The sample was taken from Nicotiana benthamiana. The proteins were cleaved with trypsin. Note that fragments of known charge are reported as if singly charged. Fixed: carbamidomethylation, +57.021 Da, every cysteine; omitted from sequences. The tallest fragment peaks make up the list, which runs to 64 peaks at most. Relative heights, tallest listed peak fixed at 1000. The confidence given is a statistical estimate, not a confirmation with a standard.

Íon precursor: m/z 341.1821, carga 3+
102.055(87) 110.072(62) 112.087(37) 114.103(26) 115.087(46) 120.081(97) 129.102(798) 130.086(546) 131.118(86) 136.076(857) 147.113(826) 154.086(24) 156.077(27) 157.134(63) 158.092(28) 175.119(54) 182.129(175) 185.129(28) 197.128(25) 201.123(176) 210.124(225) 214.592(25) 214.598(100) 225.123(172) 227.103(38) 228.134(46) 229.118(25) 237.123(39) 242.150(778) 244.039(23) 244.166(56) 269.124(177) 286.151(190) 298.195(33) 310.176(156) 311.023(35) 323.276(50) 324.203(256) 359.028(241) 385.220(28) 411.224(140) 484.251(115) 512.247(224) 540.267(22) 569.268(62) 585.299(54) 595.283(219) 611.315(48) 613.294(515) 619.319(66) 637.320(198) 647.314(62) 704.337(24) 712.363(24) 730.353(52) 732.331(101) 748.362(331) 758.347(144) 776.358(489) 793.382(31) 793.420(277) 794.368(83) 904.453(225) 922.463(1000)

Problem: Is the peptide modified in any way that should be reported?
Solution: No modifications to list.

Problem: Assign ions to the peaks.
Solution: {"y7": 922.463, "immonium Y": 136.076, "y1": 147.113, "y1-H2O": 129.102, "y1-NH3": 130.086, "y6": 793.420, "y7-H2O": 904.453, "int. ERPE": 512.247, "y5": 637.320, "int. ER": 286.151, "a2": 201.123, "y2": 310.176, "y3": 411.224, "int. RPET": 484.251, "immonium E": 102.055, "b5": 611.315, "int. PE": 227.103, "immonium R-NH3": 112.087, "b3": 385.220, "b2": 229.118, "b6": 712.363, "y4": 540.267}

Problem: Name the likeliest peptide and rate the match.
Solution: VERPETYK - secure, 99%